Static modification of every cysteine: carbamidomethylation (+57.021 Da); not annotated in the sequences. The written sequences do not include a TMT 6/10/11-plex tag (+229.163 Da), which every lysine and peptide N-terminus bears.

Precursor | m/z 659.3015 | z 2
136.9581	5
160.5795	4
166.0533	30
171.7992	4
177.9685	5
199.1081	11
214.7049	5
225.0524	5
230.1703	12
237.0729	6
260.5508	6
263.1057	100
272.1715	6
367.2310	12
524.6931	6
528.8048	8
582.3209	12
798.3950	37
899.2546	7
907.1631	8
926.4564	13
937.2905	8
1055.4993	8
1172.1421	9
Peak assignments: 166.0533: y_1 +M(+15.99) | 263.1057: y_2 +P | 367.2310: b_1 +H | 582.3209: b_3 +SQ | 798.3950: b_5 +TD | 926.4564: b_6 +Q | 1055.4993: b_7 +E | 199.1081: y_2-CH4SO | 230.1703: intact tag
Call: HSQTDQEPM(+15.99) 0.98
Chemical formula: C50[13C]4H85N14[15N]O21S | Precursor error: +1.1 ppm | Share of listed intensity explained: 73% | Bond coverage: 6 of 8 | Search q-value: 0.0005 | From protein: Collagen alpha-2(IV) chain (COL4A2, P08572) | Position in protein: 1495-1503 | Taxon: Homo sapiens | Termini: one end was not made by the enzyme

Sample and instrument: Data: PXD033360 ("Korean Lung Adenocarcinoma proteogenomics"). The sample under study is from Homo sapiens. Sample details: material: lung tissue; clinical group: never-smoker lung adenocarcinoma without EGFR or ALK alteration; extract: tryptic peptides, high-pH reversed-phase fraction, global proteome; fraction: 21. enzyme=trypsin. MS2 spectra: HCD, acquired on Q Exactive.